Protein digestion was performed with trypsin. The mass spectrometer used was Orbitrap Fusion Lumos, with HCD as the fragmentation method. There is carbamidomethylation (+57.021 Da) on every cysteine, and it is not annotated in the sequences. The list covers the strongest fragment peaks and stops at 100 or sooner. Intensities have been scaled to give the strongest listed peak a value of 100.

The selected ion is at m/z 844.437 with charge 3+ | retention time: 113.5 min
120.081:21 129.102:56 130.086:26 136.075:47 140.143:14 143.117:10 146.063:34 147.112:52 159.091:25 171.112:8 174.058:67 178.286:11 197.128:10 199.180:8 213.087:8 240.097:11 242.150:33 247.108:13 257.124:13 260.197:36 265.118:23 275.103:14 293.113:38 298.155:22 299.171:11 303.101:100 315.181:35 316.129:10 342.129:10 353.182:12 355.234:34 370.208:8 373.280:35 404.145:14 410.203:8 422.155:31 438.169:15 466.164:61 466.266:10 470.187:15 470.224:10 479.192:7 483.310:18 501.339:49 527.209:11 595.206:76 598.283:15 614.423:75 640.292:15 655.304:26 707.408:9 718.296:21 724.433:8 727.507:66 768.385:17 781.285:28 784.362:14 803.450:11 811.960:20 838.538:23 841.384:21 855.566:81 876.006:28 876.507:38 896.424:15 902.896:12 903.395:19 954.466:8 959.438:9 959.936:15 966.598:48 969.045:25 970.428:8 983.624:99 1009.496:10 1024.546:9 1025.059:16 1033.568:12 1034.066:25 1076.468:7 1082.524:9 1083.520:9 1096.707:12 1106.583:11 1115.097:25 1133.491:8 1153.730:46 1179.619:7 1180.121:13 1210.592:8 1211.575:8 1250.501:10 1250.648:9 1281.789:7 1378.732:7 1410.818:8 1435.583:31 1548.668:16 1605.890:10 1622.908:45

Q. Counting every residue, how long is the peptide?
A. A total of 20 residues.

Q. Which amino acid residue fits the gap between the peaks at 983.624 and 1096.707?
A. A gap of 113.083 fits leucine or isoleucine (L/I), residue mass 113.084.

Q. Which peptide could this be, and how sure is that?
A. (+26)-M(ox)EYEWKPDEQGLQQILQLLK
Confidence: strong, 90%

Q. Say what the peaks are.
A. 129.102: y1-H2O, 130.086: y1-NH3, 136.075: Y immonium, 143.117: GL-CO internal, 146.063: a1, 147.112: y1, 159.091: W immonium, 171.112: GL internal, 174.058: b1, 213.087: PD internal, 242.150: LQ internal, 257.124: QQ internal, 260.197: y2, 265.118: EY-CO internal, 275.103: a2, 293.113: EY internal, 299.171: QGL internal, 303.101: b2, 315.181: WK internal, 316.129: EW internal, 342.129: PDE internal, 355.234: QIL internal, 370.208: LQQ internal, 373.280: y3, 404.145: EYE-H2O internal, 422.155: EYE internal, 438.169: a3, 466.164: b3, 470.187: PDEQ internal, 470.224: KPDE internal, 479.192: YEW internal, 501.339: y4, 527.209: PDEQG internal, 595.206: b4, 614.423: y5, 640.292: PDEQGL internal, 718.296: b11^2+, 727.507: y6, 781.285: b5, 803.450: y14-NH3^2+, 811.960: y14^2+, 838.538: y7-NH3, 855.566: y7, 876.006: y15^2+, 876.507: y15^2+ isotope, 902.896: b14^2+, 903.395: b14^2+ isotope, 959.438: b15^2+, 959.936: b15^2+ isotope, 966.598: y8-NH3, 969.045: y16^2+, 983.624: y8, 1025.059: y17-NH3^2+, 1033.568: y17^2+, 1034.066: y17^2+ isotope, 1096.707: y9, 1106.583: y18-NH3^2+, 1115.097: y18^2+, 1153.730: y10, 1179.619: y19^2+, 1180.121: y19^2+ isotope, 1250.501: b9, 1281.789: y11, 1410.818: y12, 1435.583: b11, 1548.668: b12, 1605.890: y14-NH3, 1622.908: y14

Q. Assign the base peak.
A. Ion b2 is the peak at m/z 303.101: the first 2 residues (ME), charge 1+.

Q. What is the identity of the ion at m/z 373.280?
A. mz=373.280; ion=y3; description=the last 3 residues (LLK), charge 1+

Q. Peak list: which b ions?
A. b1, b2, b3, b4, b5, b9, b11, b12, b14 and b15.